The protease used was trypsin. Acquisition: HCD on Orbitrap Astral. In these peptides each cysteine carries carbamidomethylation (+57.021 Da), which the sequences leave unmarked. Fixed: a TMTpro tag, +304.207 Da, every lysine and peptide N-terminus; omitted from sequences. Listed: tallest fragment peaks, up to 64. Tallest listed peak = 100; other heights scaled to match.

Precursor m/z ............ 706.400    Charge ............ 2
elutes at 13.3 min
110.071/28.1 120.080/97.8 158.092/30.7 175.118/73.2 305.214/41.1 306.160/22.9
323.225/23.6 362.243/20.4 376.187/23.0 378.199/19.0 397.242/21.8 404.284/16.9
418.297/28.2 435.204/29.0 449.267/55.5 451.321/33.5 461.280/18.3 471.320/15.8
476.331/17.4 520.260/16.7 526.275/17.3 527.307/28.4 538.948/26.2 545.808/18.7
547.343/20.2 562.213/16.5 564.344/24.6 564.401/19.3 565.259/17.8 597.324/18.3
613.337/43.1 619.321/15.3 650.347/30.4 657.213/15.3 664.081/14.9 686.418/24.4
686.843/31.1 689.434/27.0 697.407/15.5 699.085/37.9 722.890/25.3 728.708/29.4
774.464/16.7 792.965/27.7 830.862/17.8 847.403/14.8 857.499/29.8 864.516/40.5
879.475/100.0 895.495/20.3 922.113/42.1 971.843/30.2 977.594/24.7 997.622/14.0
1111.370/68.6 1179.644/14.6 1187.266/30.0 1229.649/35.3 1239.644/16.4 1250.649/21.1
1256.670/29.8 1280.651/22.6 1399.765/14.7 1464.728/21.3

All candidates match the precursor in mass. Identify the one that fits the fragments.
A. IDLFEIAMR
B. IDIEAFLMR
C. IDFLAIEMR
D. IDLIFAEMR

Choose C, IDFLAIEMR.

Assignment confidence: confident
What each peak is: Imm-F at 120.080, y1-17 at 158.092, y1 at 175.118, tag ion at 305.214, y2 at 306.160, int DFL at 376.187, b1 at 418.297, y3 at 435.204, y5 at 619.321, b5 at 864.516, y7 at 879.475, b6 at 977.594